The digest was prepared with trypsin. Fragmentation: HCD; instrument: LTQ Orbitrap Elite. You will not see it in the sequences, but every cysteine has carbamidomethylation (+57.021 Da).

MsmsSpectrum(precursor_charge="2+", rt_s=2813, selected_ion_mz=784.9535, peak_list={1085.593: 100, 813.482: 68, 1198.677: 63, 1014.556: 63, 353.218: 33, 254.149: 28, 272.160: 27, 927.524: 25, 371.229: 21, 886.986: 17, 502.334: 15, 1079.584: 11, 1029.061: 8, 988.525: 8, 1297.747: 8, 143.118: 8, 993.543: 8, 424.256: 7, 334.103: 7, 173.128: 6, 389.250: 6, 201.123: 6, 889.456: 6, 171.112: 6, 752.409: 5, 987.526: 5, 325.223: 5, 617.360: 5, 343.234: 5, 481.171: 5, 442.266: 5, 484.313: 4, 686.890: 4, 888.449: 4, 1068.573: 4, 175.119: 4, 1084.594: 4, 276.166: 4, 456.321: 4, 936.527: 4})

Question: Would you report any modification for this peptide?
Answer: Modifications to report: none.

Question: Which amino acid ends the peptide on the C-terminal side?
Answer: Arginine, R.

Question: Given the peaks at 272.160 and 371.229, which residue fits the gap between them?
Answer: The residue mass of valine (V) is 99.068, which matches the gap of 99.069.

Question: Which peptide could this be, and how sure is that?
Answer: GITVIASNPVDIITR, 99%

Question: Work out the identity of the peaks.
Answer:
* 1085.593 = y10
* 813.482 = y7
* 1198.677 = y11
* 1014.556 = y9
* 353.218 = b4-H2O
* 254.149 = b3-H2O
* 272.160 = b3
* 927.524 = y8
* 371.229 = b4
* 502.334 = y4
* 1297.747 = y12
* 143.118 = a2
* 173.128 = int TV-CO
* 389.250 = y3
* 201.123 = int TV
* 171.112 = b2
* 617.360 = y5
* 343.234 = a4
* 484.313 = b5
* 1068.573 = y10-NH3
* 175.119 = y1
* 276.166 = y2

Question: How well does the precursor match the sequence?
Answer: The error is -0.6 ppm relative to the theoretical m/z of 784.9540.

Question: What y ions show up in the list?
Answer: y1, y2, y3, y4, y5, y7, y8, y9, y10, y11 and y12.

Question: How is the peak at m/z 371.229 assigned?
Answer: m/z 371.229 = b4; the first 4 residues (GITV), charge 1+.

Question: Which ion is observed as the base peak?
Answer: Ion y10 is the peak at m/z 1085.593: the last 10 residues (ASNPVDIITR), charge 1+.